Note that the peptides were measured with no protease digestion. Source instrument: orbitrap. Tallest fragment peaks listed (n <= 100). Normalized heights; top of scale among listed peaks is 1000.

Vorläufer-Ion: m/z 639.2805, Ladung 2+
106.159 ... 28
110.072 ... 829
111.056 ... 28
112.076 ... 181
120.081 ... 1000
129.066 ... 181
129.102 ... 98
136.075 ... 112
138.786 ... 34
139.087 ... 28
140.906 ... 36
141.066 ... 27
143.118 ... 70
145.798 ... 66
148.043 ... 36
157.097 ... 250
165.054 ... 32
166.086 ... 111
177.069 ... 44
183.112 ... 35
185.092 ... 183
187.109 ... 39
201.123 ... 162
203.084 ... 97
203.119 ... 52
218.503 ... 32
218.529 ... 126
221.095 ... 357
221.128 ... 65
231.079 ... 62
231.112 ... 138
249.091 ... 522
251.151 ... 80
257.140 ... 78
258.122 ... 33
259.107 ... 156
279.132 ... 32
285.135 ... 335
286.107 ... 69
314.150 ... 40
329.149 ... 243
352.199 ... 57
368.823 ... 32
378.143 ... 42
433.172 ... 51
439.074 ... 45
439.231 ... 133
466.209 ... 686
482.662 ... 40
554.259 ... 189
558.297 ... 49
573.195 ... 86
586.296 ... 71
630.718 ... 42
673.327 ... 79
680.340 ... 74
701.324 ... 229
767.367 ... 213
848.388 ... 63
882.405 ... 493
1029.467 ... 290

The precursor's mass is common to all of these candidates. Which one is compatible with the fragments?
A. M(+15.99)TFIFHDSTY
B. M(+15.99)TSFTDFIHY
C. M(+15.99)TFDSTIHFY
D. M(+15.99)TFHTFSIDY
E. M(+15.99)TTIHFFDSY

Option C. Ion matches (b and y): 3 for A, 2 for B, 7 for C, 3 for D and 2 for E.

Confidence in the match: very strong
Fragment matches:
110.072 → immonium H
120.081 → immonium F
136.075 → immonium Y
185.092 → b2-CH4SO
221.095 → a2
231.079 → b2-H2O
249.091 → b2
251.151 → IH internal
257.140 → HF-CO internal
285.135 → HF internal
329.149 → y2
352.199 → TIH internal
378.143 → b3-H2O
439.231 → STIH internal
466.209 → y3
680.340 → y5
767.367 → y6
882.405 → y7
1029.467 → y8